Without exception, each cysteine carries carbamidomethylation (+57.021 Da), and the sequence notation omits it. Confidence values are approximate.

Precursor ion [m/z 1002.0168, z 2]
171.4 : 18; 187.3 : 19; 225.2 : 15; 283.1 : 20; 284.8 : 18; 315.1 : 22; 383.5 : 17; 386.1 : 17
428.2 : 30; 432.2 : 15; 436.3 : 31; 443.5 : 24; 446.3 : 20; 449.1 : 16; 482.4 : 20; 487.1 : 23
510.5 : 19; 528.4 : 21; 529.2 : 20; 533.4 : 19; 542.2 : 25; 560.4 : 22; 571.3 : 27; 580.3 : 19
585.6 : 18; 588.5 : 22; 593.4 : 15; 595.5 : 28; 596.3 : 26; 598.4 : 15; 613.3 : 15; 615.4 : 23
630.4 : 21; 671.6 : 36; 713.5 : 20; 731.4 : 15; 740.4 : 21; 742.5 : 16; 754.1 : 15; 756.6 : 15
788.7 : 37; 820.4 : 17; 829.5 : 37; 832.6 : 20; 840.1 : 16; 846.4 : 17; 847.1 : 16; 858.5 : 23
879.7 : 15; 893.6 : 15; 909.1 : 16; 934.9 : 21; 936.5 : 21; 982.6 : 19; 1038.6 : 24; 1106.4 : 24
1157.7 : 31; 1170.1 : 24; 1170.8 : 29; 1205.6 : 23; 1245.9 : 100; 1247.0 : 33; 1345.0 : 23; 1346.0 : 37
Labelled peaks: 936.5 (y8), 1245.9 (y11 +PLV), 1345.0 (y12 +V), 588.5 (b6), 533.4 (y4-17), 740.4 (b8-18), 171.4 (a2), 560.4 (a6), 1247.0 (y11+i)
Top candidate: VVGACTAVPLVAEDADFLR (prob. 90%)
PTMs: only the fixed ones | Molecular formula: C88H143N23O28S | Error: -0.2 ppm | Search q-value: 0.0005 | Measured neutral mass: 2002.019 Da

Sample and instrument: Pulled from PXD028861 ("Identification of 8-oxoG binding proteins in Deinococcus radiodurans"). Material from Deinococcus radiodurans R1 = ATCC 13939 = DSM 20539 was analysed. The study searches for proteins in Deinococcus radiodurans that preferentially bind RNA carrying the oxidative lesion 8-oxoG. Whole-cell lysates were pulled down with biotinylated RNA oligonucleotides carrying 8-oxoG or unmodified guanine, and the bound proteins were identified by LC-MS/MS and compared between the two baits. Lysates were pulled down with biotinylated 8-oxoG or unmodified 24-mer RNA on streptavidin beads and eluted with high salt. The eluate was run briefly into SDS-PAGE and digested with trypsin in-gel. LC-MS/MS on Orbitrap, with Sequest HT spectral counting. Sample details: strain: R1 (ATCC 13939); material: whole-cell lysate; genotype: wild type; treatment: 8-oxoG-modified RNA bait; medium: TGY; time: harvested at OD600 0.8; extract: RNA affinity pull-down eluate. Cleavage enzyme: trypsin. The peptide ions were fragmented by HCD. Low-resolution MS/MS; allow 0.5 m/z on fragment masses.